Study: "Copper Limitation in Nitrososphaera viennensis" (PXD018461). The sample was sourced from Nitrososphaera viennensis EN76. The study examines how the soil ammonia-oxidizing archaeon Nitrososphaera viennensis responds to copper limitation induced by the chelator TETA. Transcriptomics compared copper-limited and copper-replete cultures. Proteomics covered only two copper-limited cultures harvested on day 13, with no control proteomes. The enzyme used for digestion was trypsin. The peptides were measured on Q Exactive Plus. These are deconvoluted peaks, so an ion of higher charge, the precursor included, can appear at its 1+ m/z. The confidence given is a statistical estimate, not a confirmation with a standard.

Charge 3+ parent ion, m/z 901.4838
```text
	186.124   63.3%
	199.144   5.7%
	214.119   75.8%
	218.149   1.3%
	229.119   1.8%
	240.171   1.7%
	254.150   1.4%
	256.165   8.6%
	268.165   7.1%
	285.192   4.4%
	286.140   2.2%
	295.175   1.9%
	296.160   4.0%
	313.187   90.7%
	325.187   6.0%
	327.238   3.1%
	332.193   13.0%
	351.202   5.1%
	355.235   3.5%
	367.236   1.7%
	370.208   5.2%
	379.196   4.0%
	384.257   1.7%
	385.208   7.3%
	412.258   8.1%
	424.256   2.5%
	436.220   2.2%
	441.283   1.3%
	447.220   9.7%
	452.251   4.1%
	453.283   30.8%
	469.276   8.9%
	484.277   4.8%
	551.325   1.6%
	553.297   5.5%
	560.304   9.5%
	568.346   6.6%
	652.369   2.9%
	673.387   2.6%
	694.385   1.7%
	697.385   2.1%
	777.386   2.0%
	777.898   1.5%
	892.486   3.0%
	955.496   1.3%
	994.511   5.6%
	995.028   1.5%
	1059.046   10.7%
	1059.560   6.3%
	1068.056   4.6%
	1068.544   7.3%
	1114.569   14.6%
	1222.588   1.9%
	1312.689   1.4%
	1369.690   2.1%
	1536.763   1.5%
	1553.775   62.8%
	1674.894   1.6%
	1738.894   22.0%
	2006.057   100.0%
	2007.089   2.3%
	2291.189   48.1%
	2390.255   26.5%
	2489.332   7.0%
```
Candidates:
1. NVVVGVEPGIGKPSGPTPTNEIIDNAK | very strong
Mods: none; Chemical formula: C118H196N32O40; Theoretical neutral mass: 2701.4287 Da; Matched intensity: 91%; Measured neutral mass: 2701.430 Da
Fragment ions: {"a(2)": 186.124, "int. VV": 199.144, "b(2)": 214.119, "y(2)": 218.149, "int. VE": 229.119, "int. VVG": 256.165, "int. PGI": 268.165, "a(3)": 285.192, "int. GVE": 286.140, "b(3)-H2O": 295.175, "b(3)-NH3": 296.160, "b(3)": 313.187, "int. PGIG": 325.187, "y(3)": 332.193, "int. VVVG": 355.235, "int. GKPS": 370.208, "int. VGVE": 385.208, "b(4)": 412.258, "a(5)": 441.283, "y(4)": 447.220, "b(5)-NH3": 452.251, "int. PGIGK": 453.283, "b(5)": 469.276, "b(6)-NH3": 551.325, "y(5)": 560.304, "b(6)": 568.346, "y(6)": 673.387, "b(7)": 697.385, "y(15)^2+": 777.386, "y(20)-NH3^2+": 995.028, "y(21)-H2O^2+": 1059.046, "y(21)^2+": 1068.056, "y(10)": 1114.569, "y(13)": 1369.690, "y(15)-NH3": 1536.763, "y(15)": 1553.775, "y(17)": 1738.894, "y(20)": 2006.057, "y(23)": 2291.189, "y(24)": 2390.255, "y(25)": 2489.332}